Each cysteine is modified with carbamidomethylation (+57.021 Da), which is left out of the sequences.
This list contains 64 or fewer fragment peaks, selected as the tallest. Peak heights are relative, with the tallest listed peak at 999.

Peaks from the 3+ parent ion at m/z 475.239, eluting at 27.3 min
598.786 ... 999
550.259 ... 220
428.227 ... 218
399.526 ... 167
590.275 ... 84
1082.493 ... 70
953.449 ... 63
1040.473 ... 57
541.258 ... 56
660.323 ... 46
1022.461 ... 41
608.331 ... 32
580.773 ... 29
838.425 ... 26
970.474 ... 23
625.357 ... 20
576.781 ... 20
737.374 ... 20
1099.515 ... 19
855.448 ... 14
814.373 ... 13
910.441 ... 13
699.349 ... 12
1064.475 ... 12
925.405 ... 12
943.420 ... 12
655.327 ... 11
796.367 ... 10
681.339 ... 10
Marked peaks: 399.526 -> y9^3, 428.227 -> y6^2, 541.258 -> y8-H2O^2, 550.259 -> y8^2, 590.275 -> y9-NH3^2, 598.786 -> y9^2, 608.331 -> y4-NH3, 625.357 -> y4, 655.327 -> y10^2, 737.374 -> y5-NH3, 838.425 -> y6-NH3, 855.448 -> y6, 953.449 -> y7-NH3, 970.474 -> y7, 1082.493 -> y8-NH3, 1099.515 -> y8
Peptide call: NLPEDTEFFRR
Reliability: near certain
Mods: none
Explained intensity: 88%
Backbone bonds with an ion: 6 of 10
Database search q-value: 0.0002
Observed mass: 1422.695 Da
Stretches of unproven order: T6-E7, F8-R11

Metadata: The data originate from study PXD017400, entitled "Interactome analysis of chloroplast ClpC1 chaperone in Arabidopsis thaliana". The specimen is from Arabidopsis thaliana. In vivo substrate trapping of the chloroplast chaperone CLPC1 in Arabidopsis thaliana. Rosette leaf extracts from plants expressing STREPII-tagged CLPC1 wild type or a Walker B trap mutant were affinity purified and analysed by gel-slice LC-MS/MS to find enriched interactors. Sample conditions: material: rosette leaf, StrepTactin affinity eluate. The proteins had been digested by trypsin. Run on Q Exactive.